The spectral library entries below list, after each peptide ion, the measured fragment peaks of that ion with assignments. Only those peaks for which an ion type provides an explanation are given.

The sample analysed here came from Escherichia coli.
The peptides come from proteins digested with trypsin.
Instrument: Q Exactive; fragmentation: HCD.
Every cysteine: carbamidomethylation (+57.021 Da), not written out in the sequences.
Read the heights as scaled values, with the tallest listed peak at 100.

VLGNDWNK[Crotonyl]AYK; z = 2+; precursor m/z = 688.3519
129.103 86 y(1)-H2O
130.087 29 y(1)-NH3
136.076 38 Y immonium
147.113 53 y(1)
185.165 100 a(2)
213.161 29 b(2)
381.214 26 y(3)
691.380 19 y(5)
877.453 20 y(6)
992.466 20 y(7)
1163.546 44 y(9)
Estimated confidence: strong, 90%

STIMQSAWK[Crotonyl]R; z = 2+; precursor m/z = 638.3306
101.072 13 Q immonium
104.053 15 M immonium
159.092 47 W immonium
161.092 13 a(2)
171.077 19 b(2)-H2O
175.119 42 y(1)
189.087 27 b(2)
216.099 13 int(QS)
260.106 15 int(MQ)
284.161 77 b(3)-H2O
302.171 22 b(3)
371.241 15 y(2)
557.319 22 y(3)
628.356 27 y(4)
715.389 100 y(5)
825.434 13 y(6)-H2O
826.420 19 y(6)-NH3
843.447 78 y(6)
974.490 92 y(7)
1087.575 21 y(8)
Estimated confidence: strong, 90%

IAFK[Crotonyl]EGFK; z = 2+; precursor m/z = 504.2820
120.081 100 F immonium
129.102 52 y(1)-H2O
130.086 22 y(1)-NH3
147.113 36 y(1)
157.134 55 a(2)
185.128 20 b(2)
351.203 26 y(3)
462.238 11 y(4)-H2O
480.246 23 y(4)
676.366 46 y(5)
823.435 53 y(6)
894.473 62 y(7)
Estimated confidence: strong, 90%